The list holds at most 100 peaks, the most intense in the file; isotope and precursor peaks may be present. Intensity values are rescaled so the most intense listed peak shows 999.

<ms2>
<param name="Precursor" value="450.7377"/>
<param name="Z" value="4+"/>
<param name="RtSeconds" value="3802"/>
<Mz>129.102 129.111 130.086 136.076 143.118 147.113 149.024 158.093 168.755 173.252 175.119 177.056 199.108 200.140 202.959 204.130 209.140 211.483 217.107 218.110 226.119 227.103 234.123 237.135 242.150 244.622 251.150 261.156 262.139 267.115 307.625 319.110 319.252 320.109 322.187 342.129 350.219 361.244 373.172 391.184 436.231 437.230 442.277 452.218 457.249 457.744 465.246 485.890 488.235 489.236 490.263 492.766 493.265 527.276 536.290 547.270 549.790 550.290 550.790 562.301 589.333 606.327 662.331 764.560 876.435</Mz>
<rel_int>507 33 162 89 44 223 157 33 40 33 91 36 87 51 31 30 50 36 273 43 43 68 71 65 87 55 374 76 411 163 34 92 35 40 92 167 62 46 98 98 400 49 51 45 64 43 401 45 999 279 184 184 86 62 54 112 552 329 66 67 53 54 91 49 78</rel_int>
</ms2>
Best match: KLGISNYHANLTPEDK
Est. probability: 0.99
Alternative assignments: none in contention
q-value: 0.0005 | Stretches of unproven order: K1-H8
Fragment matches:
mz,ion
488.235,y4
549.790,b10 2+
129.102,y1-H2O
262.139,y2
436.231,int. HANL
550.290,b10 2+ isotope
489.236,y4 isotope
147.113,y1
492.766,b9 2+
342.129,int. PED
130.086,y1-NH3
373.172,y3-H2O
391.184,y3
136.076,imm. Y
493.265,b9 2+ isotope
550.790,b10 2+ 2nd isotope
457.249,b8 2+
244.622,y4 2+
606.327,b11 2+
437.230,int. HANL isotope

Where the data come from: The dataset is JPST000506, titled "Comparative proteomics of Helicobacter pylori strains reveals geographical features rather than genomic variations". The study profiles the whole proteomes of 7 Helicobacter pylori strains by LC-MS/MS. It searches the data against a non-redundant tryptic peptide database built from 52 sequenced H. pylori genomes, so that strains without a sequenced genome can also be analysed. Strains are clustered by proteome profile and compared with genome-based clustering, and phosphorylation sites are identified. Digestion of the proteins employed trypsin.